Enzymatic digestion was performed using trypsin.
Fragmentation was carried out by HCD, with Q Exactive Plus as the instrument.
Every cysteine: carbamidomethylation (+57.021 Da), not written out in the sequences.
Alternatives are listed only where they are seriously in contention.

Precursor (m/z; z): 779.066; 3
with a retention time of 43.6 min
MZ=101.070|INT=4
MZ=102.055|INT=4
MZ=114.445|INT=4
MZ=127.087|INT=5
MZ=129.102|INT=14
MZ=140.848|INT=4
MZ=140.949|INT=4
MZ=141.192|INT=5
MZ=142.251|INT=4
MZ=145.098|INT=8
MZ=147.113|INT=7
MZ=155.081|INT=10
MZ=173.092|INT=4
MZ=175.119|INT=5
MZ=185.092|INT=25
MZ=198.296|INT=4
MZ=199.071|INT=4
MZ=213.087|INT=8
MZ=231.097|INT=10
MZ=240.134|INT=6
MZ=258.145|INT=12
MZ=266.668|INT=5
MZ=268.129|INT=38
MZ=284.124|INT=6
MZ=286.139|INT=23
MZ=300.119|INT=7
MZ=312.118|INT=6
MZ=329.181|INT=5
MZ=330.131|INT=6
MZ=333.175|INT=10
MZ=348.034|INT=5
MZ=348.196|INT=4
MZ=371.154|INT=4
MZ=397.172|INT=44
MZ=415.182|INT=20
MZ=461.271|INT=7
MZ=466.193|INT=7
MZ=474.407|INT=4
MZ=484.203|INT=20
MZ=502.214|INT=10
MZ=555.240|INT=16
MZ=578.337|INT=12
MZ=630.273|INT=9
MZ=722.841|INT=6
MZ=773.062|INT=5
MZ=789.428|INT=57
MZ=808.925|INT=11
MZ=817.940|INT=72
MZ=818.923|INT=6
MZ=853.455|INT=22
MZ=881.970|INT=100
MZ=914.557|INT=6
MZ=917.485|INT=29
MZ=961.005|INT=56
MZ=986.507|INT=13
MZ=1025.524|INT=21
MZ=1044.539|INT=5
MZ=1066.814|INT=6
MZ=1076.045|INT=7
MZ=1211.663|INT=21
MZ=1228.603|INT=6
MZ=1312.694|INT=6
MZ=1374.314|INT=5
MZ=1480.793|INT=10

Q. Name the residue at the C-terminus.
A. The residue is lysine (K).

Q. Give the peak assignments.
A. y18^2 881.970 | y16^2 817.940 | y15^2 789.428 | y20^2 961.005 | b4-H2O 397.172 | b3-H2O 268.129 | y19^2 917.485 | b2 185.092 | b3 286.139 | y17^2 853.455 | y21^2 1025.524 | y11 1211.663 | b4 415.182 | b5-H2O 484.203 | b6-H2O 555.240 | y1-H2O 129.102 | y9 986.507 | a3 258.145 | y16-H2O^2 808.925 | y3 333.175 | y14 1480.793 | GP internal 155.081 | b5 502.214 | TE internal 231.097 | b7 630.273 | AT-CO internal 145.098 | TE-H2O internal 213.087 | y22^2 1076.045 | y4 461.271 | y1 147.113 | EAE internal 330.131 | y12 1312.694 | EAE-H2O internal 312.118 | p-H2O^3 773.062 | AEK internal 329.181 | GP-CO internal 127.087 | AT internal 173.092 | Imm-E 102.055

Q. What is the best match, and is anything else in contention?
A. [Acetyl]-AATESAGAGPPATPKPVEAEKGEK
P(correct): 99%